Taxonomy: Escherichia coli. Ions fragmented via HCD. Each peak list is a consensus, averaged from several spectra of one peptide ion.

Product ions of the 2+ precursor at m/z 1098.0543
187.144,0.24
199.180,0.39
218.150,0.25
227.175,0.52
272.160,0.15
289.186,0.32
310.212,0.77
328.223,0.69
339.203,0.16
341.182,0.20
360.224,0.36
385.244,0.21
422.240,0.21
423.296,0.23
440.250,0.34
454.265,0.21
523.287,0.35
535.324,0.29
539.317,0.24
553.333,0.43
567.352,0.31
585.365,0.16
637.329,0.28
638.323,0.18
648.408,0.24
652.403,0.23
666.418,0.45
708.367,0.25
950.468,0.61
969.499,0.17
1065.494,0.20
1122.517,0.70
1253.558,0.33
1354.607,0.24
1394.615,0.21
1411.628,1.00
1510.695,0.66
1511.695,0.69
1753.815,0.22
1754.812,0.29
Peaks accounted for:
- y2, 218.150
- y3, 289.186
- y4, 360.224
- y5, 523.287
- y19, 1754.812
- b2, 227.175
- b3, 328.223
- b6, 585.365
- y3-NH3, 272.160
- b3-H2O, 310.212
- b4-H2O, 423.296
- b6-H2O, 567.352
- b7-H2O, 666.418
- a2, 199.180
- int(ITIG), 385.244
Match: IITIGSVVGTMGN[+0.9840]GGQAN[+0.9840]YAAAK (more likely than not, 80%); alternatively IITIGSVVGTMGN[+0.9840]GGQ[+0.9840]ANYAAAK (less likely, 10%)
Same sequence; the site is what is uncertain.